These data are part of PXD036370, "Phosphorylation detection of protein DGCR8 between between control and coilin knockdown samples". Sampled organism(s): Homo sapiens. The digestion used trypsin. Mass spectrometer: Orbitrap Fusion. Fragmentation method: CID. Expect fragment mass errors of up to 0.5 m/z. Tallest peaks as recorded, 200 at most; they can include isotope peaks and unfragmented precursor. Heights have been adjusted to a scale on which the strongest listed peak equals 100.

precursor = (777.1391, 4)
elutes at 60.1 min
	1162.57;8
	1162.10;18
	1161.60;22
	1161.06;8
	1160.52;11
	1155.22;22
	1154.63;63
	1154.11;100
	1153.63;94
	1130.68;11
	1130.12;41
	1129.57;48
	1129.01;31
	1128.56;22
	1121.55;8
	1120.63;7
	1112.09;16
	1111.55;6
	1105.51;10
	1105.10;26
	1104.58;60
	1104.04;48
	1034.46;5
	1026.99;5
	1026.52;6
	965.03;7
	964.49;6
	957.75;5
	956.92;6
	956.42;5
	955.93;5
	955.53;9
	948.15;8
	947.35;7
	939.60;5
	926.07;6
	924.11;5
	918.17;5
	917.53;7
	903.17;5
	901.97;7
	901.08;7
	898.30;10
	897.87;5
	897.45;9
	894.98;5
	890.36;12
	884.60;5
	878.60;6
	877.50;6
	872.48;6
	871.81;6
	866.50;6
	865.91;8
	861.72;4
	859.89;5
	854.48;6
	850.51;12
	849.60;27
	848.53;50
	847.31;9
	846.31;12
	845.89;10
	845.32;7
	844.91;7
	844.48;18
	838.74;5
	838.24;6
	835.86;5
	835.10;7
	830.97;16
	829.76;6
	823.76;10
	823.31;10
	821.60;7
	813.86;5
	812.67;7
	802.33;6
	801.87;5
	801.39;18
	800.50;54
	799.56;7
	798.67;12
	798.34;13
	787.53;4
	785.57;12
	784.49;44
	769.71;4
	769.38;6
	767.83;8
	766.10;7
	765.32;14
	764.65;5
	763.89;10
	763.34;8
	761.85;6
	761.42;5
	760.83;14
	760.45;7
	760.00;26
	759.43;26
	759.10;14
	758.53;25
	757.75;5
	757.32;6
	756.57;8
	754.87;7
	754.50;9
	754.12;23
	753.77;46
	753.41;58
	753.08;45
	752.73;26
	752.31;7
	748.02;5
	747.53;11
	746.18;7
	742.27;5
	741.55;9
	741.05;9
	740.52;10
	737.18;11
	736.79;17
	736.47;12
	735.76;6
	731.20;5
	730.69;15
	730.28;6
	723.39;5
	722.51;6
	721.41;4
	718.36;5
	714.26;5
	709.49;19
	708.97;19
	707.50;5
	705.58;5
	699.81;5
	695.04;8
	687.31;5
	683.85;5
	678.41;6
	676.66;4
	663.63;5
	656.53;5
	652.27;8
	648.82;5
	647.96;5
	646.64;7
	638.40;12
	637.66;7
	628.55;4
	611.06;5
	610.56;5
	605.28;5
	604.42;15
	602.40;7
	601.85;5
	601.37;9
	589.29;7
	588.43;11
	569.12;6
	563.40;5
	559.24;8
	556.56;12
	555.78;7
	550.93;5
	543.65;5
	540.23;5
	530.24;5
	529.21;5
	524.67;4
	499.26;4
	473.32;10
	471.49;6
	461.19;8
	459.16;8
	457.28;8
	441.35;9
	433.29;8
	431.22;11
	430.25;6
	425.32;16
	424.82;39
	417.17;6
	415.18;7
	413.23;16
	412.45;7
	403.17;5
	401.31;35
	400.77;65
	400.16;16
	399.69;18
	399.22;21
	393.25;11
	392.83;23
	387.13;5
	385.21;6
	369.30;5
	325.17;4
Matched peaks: none made
Candidate: no confident match
Observed mass: 3104.527 Da